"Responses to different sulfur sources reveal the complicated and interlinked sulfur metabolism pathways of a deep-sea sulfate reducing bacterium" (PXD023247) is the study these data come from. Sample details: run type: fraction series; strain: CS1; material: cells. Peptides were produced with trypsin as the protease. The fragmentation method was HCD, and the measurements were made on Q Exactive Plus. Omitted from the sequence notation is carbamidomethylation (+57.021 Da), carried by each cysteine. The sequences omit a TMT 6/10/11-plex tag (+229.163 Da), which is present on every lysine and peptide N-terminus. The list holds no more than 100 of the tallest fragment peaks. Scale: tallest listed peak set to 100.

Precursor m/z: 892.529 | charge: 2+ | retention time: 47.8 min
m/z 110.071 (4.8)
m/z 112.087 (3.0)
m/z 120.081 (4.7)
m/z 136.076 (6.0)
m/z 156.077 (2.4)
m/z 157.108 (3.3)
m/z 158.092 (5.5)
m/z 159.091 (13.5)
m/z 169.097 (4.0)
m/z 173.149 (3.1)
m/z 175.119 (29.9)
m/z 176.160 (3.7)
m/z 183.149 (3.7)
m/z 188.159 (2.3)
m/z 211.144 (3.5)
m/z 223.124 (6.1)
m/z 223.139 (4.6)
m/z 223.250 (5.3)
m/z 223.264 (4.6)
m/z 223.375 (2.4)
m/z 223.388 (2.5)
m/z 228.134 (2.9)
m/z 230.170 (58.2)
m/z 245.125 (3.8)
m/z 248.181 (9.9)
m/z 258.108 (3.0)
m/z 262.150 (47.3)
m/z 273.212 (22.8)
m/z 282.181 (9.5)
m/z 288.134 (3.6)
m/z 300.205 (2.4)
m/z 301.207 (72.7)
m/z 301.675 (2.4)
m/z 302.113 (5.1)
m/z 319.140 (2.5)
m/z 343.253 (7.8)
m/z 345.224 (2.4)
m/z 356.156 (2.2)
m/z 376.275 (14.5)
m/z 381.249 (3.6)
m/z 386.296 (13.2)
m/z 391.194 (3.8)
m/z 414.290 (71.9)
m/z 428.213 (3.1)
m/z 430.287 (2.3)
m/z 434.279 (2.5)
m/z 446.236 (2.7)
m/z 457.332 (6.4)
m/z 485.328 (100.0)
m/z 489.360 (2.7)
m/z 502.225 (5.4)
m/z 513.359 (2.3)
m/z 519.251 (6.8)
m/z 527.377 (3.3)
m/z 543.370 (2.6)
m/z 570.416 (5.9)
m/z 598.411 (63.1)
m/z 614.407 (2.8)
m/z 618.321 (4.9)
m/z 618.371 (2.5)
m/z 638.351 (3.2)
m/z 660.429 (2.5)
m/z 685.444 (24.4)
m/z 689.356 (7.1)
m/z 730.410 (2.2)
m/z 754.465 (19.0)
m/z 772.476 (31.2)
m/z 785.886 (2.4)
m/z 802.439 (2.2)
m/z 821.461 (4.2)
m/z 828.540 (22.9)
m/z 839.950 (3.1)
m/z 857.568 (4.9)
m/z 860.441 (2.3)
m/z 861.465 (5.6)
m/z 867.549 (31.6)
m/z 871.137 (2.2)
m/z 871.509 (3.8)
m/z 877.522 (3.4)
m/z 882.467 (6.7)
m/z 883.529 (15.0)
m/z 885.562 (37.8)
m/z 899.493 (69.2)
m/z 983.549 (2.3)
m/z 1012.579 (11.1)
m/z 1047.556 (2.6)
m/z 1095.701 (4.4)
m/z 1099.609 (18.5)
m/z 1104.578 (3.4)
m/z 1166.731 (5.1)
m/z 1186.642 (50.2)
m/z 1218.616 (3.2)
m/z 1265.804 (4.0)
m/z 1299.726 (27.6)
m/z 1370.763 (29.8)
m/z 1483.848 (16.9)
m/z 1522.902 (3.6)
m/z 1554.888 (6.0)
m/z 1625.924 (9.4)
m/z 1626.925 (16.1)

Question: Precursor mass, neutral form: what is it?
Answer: Using (m/z − 1.00728) × 2, the mass is 1783.043 Da.

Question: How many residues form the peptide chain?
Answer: Length: 15 residues.

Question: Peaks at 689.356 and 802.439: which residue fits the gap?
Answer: With a residue mass of 113.084, leucine or isoleucine (L/I) matches the gap of 113.083.

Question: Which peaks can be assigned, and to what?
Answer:
ion	m/z
y1	175.119
y2	262.150
y3	391.194
y4	519.251
y5	618.321
y6	689.356
y7	802.439
y8	899.493
y9	1012.579
y10	1099.609
y11	1186.642
y12	1299.726
y13	1370.763
y14	1483.848
b1	301.207
b2	414.290
b3	485.328
b4	598.411
b5	685.444
b6	772.476
b7	885.562
b9	1095.701
b10	1166.731
b11	1265.804
b13	1522.902
y1-H2O	157.108
y1-NH3	158.092
y2-NH3	245.125
y4-NH3	502.225
y8-NH3	882.467
b6-H2O	754.465
b7-H2O	867.549
a1	273.212
a2	386.296
a3	457.332
a4	570.416
a7	857.568
parent-H2O^2	883.529
internal-IP-CO	183.149
internal-IP	211.144
internal-VQ	228.134
internal-QE	258.108
internal-PIA	282.181
internal-PIAV	381.249
internal-AVQE	428.213
internal-PIAVQE	638.351
Imm-R-NH3	112.087
cleaved tag	230.170

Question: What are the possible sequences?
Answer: ALAISSIPIAVQESR
Certainty: 0.99
Close rivals: none close

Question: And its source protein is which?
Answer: MerR family transcriptional regulator (E8L03_00330, A0ABX6NA40), residues 150 to 164.

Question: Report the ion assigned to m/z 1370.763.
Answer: m/z 1370.763 represents y13, namely the last 13 residues (AISSIPIAVQESR), charge 1+.

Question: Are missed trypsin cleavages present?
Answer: Missed sites: 0.